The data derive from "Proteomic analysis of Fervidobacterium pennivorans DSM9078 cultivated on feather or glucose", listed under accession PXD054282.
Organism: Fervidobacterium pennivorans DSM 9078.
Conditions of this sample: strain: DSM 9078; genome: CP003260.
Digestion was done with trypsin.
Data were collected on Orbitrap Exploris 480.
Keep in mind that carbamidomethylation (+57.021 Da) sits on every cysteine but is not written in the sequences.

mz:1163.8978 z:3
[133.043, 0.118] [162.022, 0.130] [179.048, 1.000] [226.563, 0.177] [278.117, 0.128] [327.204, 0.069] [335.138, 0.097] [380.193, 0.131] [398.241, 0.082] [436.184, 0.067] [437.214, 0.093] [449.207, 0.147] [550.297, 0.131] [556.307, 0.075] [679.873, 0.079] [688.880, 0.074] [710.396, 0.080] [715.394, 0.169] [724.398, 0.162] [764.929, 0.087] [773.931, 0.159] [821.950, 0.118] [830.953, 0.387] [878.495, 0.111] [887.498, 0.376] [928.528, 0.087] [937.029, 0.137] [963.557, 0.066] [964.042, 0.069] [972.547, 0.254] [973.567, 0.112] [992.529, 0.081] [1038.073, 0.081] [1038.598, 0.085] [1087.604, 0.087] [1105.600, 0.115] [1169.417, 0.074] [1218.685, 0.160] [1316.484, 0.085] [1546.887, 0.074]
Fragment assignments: 179.048 = y1, 278.117 = y2, 335.138 = y3, 436.184 = y4, 1169.417 = y12, 1316.484 = y13, 380.193 = b3, 437.214 = b4, 550.297 = b5, 1105.600 = b10, 1218.685 = b11, 688.880 = b13^2, 724.398 = b14^2, 773.931 = b15^2, 830.953 = b16^2, 887.498 = b17^2, 937.029 = b18^2, 972.547 = b19^2, 1038.073 = b20^2, 1087.604 = b21^2, 679.873 = b13-18^2, 715.394 = b14-18^2, 764.929 = b15-18^2, 821.950 = b16-18^2, 878.495 = b17-18^2, 964.042 = b19-17^2, 327.204 = int(VNI), 398.241 = int(AVNI), 133.043 = C(cam) immonium
First choice: EIHGIKEGQLLGTAVNIVAMVFGNMGDDSGTGVC [0.99]
Theoretical neutral mass: 3488.6738 Da; Precursor error: -0.6 ppm; Explained intensity: 81%; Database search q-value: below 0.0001; Protein match: Pyruvate, phosphate dikinase (Ferpe_0884, H9UBV4); Location: 228-261; Termini: one end was not made by the enzyme; Order not shown by the fragments: E1-H3, K6-L10, G12-T13, G23-G30